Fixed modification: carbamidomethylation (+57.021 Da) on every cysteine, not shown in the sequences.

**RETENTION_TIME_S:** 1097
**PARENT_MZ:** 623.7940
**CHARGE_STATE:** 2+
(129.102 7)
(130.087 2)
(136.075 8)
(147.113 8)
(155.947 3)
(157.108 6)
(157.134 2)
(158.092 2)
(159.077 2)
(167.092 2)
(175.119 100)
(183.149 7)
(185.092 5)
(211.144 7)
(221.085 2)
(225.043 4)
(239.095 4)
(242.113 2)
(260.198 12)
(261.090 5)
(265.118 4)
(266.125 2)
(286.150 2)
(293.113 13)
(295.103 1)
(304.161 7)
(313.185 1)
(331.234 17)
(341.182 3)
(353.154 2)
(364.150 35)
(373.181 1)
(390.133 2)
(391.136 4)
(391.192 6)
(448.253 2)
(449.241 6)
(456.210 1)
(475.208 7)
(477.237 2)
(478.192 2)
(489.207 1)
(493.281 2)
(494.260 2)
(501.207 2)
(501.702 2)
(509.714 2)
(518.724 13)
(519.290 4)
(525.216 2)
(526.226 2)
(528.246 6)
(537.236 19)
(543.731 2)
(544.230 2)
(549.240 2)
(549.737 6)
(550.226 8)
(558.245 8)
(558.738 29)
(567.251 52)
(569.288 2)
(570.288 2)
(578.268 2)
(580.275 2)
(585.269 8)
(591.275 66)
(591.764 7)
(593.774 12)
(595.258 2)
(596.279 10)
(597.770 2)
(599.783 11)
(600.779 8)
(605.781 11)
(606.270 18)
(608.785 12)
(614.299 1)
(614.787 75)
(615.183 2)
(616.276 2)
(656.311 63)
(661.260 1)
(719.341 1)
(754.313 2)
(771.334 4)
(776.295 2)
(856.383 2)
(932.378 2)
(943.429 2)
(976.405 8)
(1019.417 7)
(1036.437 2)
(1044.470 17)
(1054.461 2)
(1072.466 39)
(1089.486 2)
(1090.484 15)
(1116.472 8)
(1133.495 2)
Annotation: 157.108: y1-H2O; 158.092: y1-NH3; 175.119: y1; 183.149: a2; 185.092: PS internal; 211.144: b2; 242.113: PSG internal; 266.125: AGH internal; 286.150: y2-H2O; 304.161: y2; 341.182: PSGV internal; 353.154: AGHS internal; 373.181: y3-H2O; 391.192: y3; 475.208: y9++; 478.192: PSGVD[+21.9819] internal; 509.714: y10-H2O++; 518.724: y10++; 558.245: y11-H2O++; 558.738: y11-NH3++; 567.251: y11++; 585.269: y5; 591.275: b6; 614.787: precursor-H2O++; 656.311: y6; 776.295: y7-NH3; 932.378: y9-NH3; 943.429: b10; 1019.417: y10-NH3; 1036.437: y10; 1044.470: a11; 1054.461: b11-H2O; 1072.466: b11; 1116.472: y11-NH3; 1133.495: y11
Candidate sequences:
- IPSGVDAGHSER plus a sodium ion in place of a proton (+21.982 Da), site not determined (fairly confident, 90%)
Species: Bos taurus

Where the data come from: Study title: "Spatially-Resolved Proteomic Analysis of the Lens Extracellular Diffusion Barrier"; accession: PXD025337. The sample derives from Bos taurus. Recorded for this sample: material: lens cortex (laser capture microdissected). The peptides result from digestion with trypsin. Spectra were acquired by HCD fragmentation; the instrument was Q Exactive Plus.